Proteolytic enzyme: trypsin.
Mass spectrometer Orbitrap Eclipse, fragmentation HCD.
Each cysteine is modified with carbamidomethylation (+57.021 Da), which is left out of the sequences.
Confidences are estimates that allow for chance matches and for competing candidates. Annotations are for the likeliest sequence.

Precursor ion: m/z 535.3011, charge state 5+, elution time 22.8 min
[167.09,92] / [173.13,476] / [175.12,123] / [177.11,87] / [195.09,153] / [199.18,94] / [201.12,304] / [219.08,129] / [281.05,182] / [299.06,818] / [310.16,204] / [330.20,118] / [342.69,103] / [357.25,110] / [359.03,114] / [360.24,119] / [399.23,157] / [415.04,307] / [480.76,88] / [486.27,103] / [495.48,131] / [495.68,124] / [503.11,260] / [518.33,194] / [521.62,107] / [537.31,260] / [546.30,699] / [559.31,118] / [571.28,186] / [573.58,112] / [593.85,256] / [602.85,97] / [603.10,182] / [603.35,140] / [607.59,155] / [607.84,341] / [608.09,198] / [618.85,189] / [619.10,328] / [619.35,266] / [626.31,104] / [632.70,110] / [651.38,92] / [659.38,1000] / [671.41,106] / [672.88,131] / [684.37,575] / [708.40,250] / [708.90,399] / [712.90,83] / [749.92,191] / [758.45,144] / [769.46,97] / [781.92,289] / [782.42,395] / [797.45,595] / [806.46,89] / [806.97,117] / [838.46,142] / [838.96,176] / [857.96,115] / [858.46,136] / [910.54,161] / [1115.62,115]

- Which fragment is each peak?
  175.12: y1 +R, 360.24: y3 +KG, 546.30: y5 +GE, 659.38: y6 +L, 330.20: y6^2, 758.45: y7 +V, 1115.62: y10 +TQQ, 672.88: y12^2 +TK, 708.40: y13^2 +A, 781.92: y14^2 +M[+15.9949], 521.62: y14^3, 838.46: y15^2 +I, 559.31: y15^3, 201.12: b2 +VT, 749.92: y14-CH4SO^2, 806.46: y15-CH4SO^2, 173.13: a2, 571.28: internal PSRTE, 684.37: internal PSRTEI, 708.90: y13^2 isotope, 782.42: y14^2 isotope, 806.97: y15-CH4SO^2 isotope, 838.96: y15^2 isotope

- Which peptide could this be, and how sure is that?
  VTPSRTEIIIM[+15.9949]ATKTQQVLGEKGR, 99%

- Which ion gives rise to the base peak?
  Ion y6 is the peak at m/z 659.38: the last 6 residues (LGEKGR), charge 1+.

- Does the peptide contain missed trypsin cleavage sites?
  Cleavage did not occur after R5, K14 and K22; the total is 3.